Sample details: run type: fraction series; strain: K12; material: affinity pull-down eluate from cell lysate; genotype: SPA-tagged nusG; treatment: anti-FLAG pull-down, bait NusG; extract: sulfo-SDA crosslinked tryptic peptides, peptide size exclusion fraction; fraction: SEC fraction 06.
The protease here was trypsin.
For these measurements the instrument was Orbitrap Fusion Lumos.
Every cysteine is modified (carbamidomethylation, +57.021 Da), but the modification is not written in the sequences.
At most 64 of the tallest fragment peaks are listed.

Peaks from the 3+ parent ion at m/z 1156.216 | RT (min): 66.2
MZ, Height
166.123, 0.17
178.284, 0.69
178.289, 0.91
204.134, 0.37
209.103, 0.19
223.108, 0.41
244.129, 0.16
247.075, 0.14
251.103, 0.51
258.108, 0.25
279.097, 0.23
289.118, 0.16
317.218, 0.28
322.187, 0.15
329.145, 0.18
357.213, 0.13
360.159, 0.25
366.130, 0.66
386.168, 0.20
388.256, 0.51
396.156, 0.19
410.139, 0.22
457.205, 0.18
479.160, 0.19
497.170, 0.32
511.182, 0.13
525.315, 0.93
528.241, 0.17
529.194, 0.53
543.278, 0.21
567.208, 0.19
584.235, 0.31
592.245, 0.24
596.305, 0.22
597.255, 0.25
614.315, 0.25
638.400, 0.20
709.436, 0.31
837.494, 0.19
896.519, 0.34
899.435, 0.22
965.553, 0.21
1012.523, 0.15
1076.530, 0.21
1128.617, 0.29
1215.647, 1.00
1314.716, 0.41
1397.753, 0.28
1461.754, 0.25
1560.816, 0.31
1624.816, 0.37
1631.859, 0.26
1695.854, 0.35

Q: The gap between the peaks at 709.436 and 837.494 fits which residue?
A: A gap of 128.058 fits glutamine (Q), residue mass 128.059.

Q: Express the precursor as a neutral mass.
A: The m/z less the proton mass (1.00728), all multiplied by 3, is 3465.626 Da.

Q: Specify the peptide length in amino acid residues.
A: Length: 32 residues.

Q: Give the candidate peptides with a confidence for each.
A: YSYDMLGEAALTAADAQAYM[Oxidation]VSYQQAIHAIGK [99%]

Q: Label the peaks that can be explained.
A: 204.134 y2, 209.103 internal HA, 223.108 a2, 244.129 internal TAA, 247.075 internal DM, 251.103 b2, 258.108 internal GEA, 279.097 internal YD, 317.218 y3, 322.187 internal AIH, 329.145 internal GEAA, 357.213 internal AALT, 360.159 internal DML, 366.130 internal SYD, 386.168 a3, 388.256 y4, 396.156 b3-H2O, 410.139 internal YDM, 497.170 internal SYDM, 511.182 b4-H2O, 525.315 y5, 529.194 b4, 638.400 y6, 709.436 y7, 837.494 y8, 965.553 y9, 1076.530 y20^2, 1128.617 y10, 1215.647 y11, 1314.716 y12, 1397.753 y13-CH4SO, 1461.754 y13, 1560.816 y14-CH4SO, 1624.816 y14, 1631.859 y15-CH4SO, 1695.854 y15